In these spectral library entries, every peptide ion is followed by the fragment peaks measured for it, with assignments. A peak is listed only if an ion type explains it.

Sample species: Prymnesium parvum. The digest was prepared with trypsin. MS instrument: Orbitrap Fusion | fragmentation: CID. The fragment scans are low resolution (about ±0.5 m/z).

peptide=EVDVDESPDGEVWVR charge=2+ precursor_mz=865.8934
  pico m/z 415.28, int. 12 "a4"
  pico m/z 425.14, int. 11 "b4-H2O"
  pico m/z 460.25, int. 33 "y3"
  pico m/z 558.26, int. 14 "b5"
  pico m/z 687.29, int. 19 "b6"
  pico m/z 745.53, int. 10 "y6"
  pico m/z 752.08, int. 12 "y13 2+"
  pico m/z 774.38, int. 65 "b7"
  pico m/z 775.37, int. 20 "b7 iso1"
  pico m/z 856.82, int. 16 "p-H2O 2+"
  pico m/z 957.54, int. 100 "y8"
  pico m/z 958.53, int. 44 "y8 iso1"
  pico m/z 1044.50, int. 91 "y9"
  pico m/z 1045.44, int. 23 "y9 iso1"
  pico m/z 1155.51, int. 11 "y10-H2O"
  pico m/z 1173.46, int. 15 "y10"
  pico m/z 1271.48, int. 21 "b12"
  pico m/z 1288.59, int. 51 "y11"
  pico m/z 1289.72, int. 13 "y11 iso1"
Confidence: 99%

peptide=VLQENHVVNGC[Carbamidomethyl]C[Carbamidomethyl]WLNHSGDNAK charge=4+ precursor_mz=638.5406
  pico m/z 185.16, int. 12 "a2"
  pico m/z 213.14, int. 20 "b2"
  pico m/z 332.07, int. 3 "y3"
  pico m/z 341.21, int. 5 "b3"
  pico m/z 721.45, int. 4 "b6"
  pico m/z 737.94, int. 19 "y19 3+"
  pico m/z 780.69, int. 100 "y20 3+"
  pico m/z 817.33, int. 18 "y14 2+"
  pico m/z 820.40, int. 7 "b7"
Confidence: 99%

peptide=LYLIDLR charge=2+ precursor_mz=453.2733
  pico m/z 136.06, int. 7 "imm. Y"
  pico m/z 175.09, int. 3 "y1"
  pico m/z 249.21, int. 51 "a2"
  pico m/z 277.19, int. 59 "b2"
  pico m/z 288.20, int. 14 "y2"
  pico m/z 315.23, int. 2 "y5 2+"
  pico m/z 390.27, int. 19 "b3"
  pico m/z 391.28, int. 2 "b3 iso1"
  pico m/z 403.21, int. 11 "y3"
  pico m/z 503.38, int. 4 "b4"
  pico m/z 516.31, int. 32 "y4"
  pico m/z 517.32, int. 6 "y4 iso1"
  pico m/z 618.37, int. 8 "b5"
  pico m/z 629.38, int. 100 "y5"
  pico m/z 630.38, int. 41 "y5 iso1"
  pico m/z 731.52, int. 2 "b6"
  pico m/z 792.49, int. 4 "y6"
Confidence: 99%

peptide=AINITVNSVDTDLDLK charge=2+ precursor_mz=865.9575
  pico m/z 299.21, int. 15 "b3"
  pico m/z 375.26, int. 11 "y3"
  pico m/z 412.22, int. 11 "b4"
  pico m/z 488.45, int. 7 "y4"
  pico m/z 495.19, int. 6 "b5-H2O"
  pico m/z 513.30, int. 15 "b5"
  pico m/z 586.32, int. 7 "y5-NH3"
  pico m/z 594.37, int. 38 "b6-H2O"
  pico m/z 603.50, int. 10 "y5"
  pico m/z 612.33, int. 14 "b6"
  pico m/z 704.43, int. 14 "y6"
  pico m/z 726.34, int. 7 "b7"
  pico m/z 773.92, int. 20 "y14 2+"
  pico m/z 813.47, int. 13 "b8"
  pico m/z 819.47, int. 49 "y7"
  pico m/z 856.93, int. 38 "p-H2O 2+"
  pico m/z 894.46, int. 12 "b9-H2O"
  pico m/z 912.64, int. 10 "b9"
  pico m/z 918.56, int. 26 "y8"
  pico m/z 1005.57, int. 38 "y9"
  pico m/z 1027.78, int. 6 "b10"
  pico m/z 1101.58, int. 9 "y10-H2O"
  pico m/z 1102.62, int. 10 "y10-NH3"
  pico m/z 1119.57, int. 100 "y10"
  pico m/z 1201.55, int. 6 "y11-NH3"
  pico m/z 1218.61, int. 49 "y11"
  pico m/z 1243.56, int. 11 "b12"
  pico m/z 1302.59, int. 12 "y12-NH3"
  pico m/z 1319.79, int. 71 "y12"
  pico m/z 1356.90, int. 7 "b13"
  pico m/z 1432.68, int. 12 "y13"
  pico m/z 1471.80, int. 9 "b14"
  pico m/z 1584.86, int. 12 "b15"
Confidence: 99%